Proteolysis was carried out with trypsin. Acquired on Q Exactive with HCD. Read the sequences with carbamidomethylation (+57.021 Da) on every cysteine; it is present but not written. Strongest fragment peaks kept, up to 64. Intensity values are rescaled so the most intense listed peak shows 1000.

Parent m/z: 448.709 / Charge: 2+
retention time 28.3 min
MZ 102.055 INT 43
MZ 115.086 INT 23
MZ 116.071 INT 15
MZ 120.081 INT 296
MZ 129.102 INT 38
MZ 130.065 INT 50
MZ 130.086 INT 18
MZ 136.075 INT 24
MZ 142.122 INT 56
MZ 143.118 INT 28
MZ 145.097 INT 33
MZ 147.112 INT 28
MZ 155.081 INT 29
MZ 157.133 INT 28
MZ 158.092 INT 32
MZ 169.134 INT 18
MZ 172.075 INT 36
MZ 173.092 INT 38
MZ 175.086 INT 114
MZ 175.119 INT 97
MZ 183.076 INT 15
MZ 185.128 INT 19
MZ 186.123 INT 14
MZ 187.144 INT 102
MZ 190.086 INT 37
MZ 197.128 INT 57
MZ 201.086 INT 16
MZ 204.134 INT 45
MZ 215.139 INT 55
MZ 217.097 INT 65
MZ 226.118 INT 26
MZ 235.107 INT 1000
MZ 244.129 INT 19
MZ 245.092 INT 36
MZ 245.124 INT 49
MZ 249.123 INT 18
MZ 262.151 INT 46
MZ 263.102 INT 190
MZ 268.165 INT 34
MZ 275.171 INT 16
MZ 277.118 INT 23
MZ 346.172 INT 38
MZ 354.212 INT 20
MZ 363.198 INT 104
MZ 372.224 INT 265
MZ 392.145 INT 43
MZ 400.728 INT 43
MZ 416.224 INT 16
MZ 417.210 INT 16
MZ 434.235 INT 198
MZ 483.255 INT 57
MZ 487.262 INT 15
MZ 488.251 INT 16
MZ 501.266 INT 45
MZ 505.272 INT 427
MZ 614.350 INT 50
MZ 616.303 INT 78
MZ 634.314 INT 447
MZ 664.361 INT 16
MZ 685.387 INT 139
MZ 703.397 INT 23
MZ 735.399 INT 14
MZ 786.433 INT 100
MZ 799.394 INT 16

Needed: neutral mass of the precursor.
895.403 Da, i.e. (m/z − 1.00728) × 2.

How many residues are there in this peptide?
Number of residues: 8.

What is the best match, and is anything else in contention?
DFEAATSR
Confidence in the match: 99%

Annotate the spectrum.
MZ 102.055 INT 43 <immonium E>
MZ 115.086 INT 23 <none>
MZ 116.071 INT 15 <none>
MZ 120.081 INT 296 <immonium F>
MZ 129.102 INT 38 <none>
MZ 130.065 INT 50 <none>
MZ 130.086 INT 18 <none>
MZ 136.075 INT 24 <none>
MZ 142.122 INT 56 <none>
MZ 143.118 INT 28 <none>
MZ 145.097 INT 33 <int. AT-CO>
MZ 147.112 INT 28 <none>
MZ 155.081 INT 29 <int. AT-H2O>
MZ 157.133 INT 28 <none>
MZ 158.092 INT 32 <y1-NH3>
MZ 169.134 INT 18 <none>
MZ 172.075 INT 36 <none>
MZ 173.092 INT 38 <int. AT>
MZ 175.086 INT 114 <none>
MZ 175.119 INT 97 <y1>
MZ 183.076 INT 15 <int. EA-H2O>
MZ 185.128 INT 19 <none>
MZ 186.123 INT 14 <none>
MZ 187.144 INT 102 <none>
MZ 190.086 INT 37 <none>
MZ 197.128 INT 57 <none>
MZ 201.086 INT 16 <int. EA>
MZ 204.134 INT 45 <none>
MZ 215.139 INT 55 <none>
MZ 217.097 INT 65 <none>
MZ 226.118 INT 26 <int. AAT-H2O>
MZ 235.107 INT 1000 <a2>
MZ 244.129 INT 19 <int. AAT>
MZ 245.092 INT 36 <b2-H2O>
MZ 245.124 INT 49 <y2-NH3>
MZ 249.123 INT 18 <int. FE-CO>
MZ 262.151 INT 46 <y2>
MZ 263.102 INT 190 <b2>
MZ 268.165 INT 34 <none>
MZ 275.171 INT 16 <none>
MZ 277.118 INT 23 <int. FE>
MZ 346.172 INT 38 <y3-NH3>
MZ 354.212 INT 20 <none>
MZ 363.198 INT 104 <y3>
MZ 372.224 INT 265 <none>
MZ 392.145 INT 43 <b3>
MZ 400.728 INT 43 <none>
MZ 416.224 INT 16 <y4-H2O>
MZ 417.210 INT 16 <y4-NH3>
MZ 434.235 INT 198 <y4>
MZ 483.255 INT 57 <none>
MZ 487.262 INT 15 <y5-H2O>
MZ 488.251 INT 16 <none>
MZ 501.266 INT 45 <none>
MZ 505.272 INT 427 <y5>
MZ 614.350 INT 50 <none>
MZ 616.303 INT 78 <y6-H2O>
MZ 634.314 INT 447 <y6>
MZ 664.361 INT 16 <none>
MZ 685.387 INT 139 <none>
MZ 703.397 INT 23 <none>
MZ 735.399 INT 14 <none>
MZ 786.433 INT 100 <none>
MZ 799.394 INT 16 <none>

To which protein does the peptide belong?
Maintenance of Photosystem II under High light 2 C-terminal domain-containing protein (D9Q98_007755, A0A9D4THI5), residues 208 to 215 (other genes whose proteins hold it: 1).